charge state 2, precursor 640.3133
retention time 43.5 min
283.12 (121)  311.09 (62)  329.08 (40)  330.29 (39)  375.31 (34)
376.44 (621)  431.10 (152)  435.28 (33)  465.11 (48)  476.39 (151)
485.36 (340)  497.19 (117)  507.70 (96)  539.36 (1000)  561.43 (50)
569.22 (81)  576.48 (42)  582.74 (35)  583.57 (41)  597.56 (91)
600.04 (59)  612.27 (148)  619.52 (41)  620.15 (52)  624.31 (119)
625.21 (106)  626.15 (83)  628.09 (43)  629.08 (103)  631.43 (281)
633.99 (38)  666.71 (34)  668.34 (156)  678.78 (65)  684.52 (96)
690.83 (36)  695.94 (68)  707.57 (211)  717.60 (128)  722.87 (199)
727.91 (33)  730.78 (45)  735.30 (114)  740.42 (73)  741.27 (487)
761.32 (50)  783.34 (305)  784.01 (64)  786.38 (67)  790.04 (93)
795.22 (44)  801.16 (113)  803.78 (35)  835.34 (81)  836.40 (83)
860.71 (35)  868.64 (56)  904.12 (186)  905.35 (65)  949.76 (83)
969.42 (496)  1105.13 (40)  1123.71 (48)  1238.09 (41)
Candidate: FYWDEYK[+229.1629], 0.95
Modified residues: a TMT 6/10/11-plex tag on K7 | Elemental formula: C61[13C]4H83N10[15N]O16 | Calculated mass: 1278.6124 Da | Error: -0.3 ppm | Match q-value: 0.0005 | Source protein: E3 ubiquitin-protein ligase RNF123 (Rnf123, Q5XPI3) | Organism: Mus musculus | Observed mass: 1278.612 Da | Order not fixed by the main ion series: F1-Y2
Ion assignments: 376.44 (y1), 539.36 (y2), 668.34 (y3), 783.34 (y4), 969.42 (y5), 485.36 (y5++), 311.09 (b2), 497.19 (b3), 612.27 (b4), 741.27 (b5), 476.39 (y5-H2O++), 283.12 (a2), 631.43 (precursor-H2O++)

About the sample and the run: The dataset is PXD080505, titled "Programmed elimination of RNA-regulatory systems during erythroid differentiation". Species in the dataset: Homo sapiens and Mus musculus. Sample details: material: sorted blood reticulocytes; method: TMT multiplexed, SPS-MS3 with FAIMS; fraction: BPRP fraction 03. The digestion used trypsin. Peptides were fragmented with CID. MS2 resolution: low (0.5 m/z tolerance).